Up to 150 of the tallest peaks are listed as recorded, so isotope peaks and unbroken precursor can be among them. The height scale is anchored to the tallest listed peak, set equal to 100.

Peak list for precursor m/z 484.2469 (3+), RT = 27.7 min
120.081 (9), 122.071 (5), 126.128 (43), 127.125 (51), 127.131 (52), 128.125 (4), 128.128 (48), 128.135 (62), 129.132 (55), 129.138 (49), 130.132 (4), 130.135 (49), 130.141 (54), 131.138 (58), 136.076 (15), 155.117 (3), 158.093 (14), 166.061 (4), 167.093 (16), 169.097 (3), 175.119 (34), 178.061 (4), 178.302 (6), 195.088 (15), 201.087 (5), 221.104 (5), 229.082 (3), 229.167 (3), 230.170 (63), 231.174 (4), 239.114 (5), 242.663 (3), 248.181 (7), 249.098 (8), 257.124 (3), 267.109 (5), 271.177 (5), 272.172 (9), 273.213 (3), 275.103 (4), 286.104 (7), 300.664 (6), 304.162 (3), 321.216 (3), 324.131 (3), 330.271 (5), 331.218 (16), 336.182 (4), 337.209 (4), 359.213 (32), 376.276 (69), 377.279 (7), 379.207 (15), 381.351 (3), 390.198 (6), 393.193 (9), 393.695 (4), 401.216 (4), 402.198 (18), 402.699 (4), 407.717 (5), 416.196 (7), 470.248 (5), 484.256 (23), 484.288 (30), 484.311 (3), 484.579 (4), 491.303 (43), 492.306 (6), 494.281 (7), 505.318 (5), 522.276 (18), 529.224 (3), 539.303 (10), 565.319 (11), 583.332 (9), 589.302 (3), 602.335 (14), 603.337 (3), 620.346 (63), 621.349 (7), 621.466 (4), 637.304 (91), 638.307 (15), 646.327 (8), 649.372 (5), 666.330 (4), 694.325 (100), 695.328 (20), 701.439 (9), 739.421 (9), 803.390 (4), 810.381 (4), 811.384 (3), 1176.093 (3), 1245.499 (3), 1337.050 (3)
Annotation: 126.128 tag reporter, 127.125 tag reporter, 127.131 tag reporter, 128.125 tag reporter, 128.128 tag reporter, 128.135 tag reporter, 129.132 tag reporter, 129.138 tag reporter, 130.132 tag reporter, 130.135 tag reporter, 130.141 tag reporter, 131.138 tag reporter, 136.076 Imm-Y, 167.093 internal GH-CO, 195.088 internal GH, 230.170 tag ion, 231.174 tag ion isotope, 239.114 internal HE-CO, 249.098 internal HE-H2O, 267.109 internal HE, 324.131 internal GHE, 331.218 a(1)+, 359.213 b(1)+, 376.276 y(1)+, 377.279 y(1)+ isotope, 379.207 y(4)++, 407.717 y(5)++, 416.196 b(5)++, 491.303 y(2)+, 492.306 y(2)+ isotope, 494.281 a(2)+, 522.276 b(2)+, 529.224 b(7)-H2O++, 602.335 y(3)-H2O+, 603.337 y(3)-H2O+ isotope, 620.346 y(3)+, 621.349 y(3)+ isotope, 637.304 b(3)+, 638.307 b(3)+ isotope, 666.330 a(4)+, 694.325 b(4)+, 695.328 b(4)+ isotope
ID: (+229.16)-EYDGHEDK(+229.16)
Confidence in the match: secure, 99%
Other contenders: none close
Mods: a TMT 6/10/11-plex tag on the N-terminus and a TMT 6/10/11-plex tag on K8; Formula: C57[13C]8H97N13[15N]2O22; Precursor mass error: +3.2 ppm; Share of listed intensity explained: 76%; Backbone bonds with an ion: 7 of 7; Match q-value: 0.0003; Protein match: Angiomotin-like protein 1 (Amotl1, Q9D4H4); Residues: 544-551; Neutral mass: 1449.719 Da; Residues whose order the peaks leave open: none

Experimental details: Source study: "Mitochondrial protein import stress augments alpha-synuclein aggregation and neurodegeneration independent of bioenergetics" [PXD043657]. The sample comes from Mus musculus. Experimental condition: material: spinal cord, Triton X-100 insoluble fraction; extract: 0.5% Triton X-100 insoluble fraction. Proteolysis: trypsin. Mass spectrometer: Orbitrap Fusion Lumos.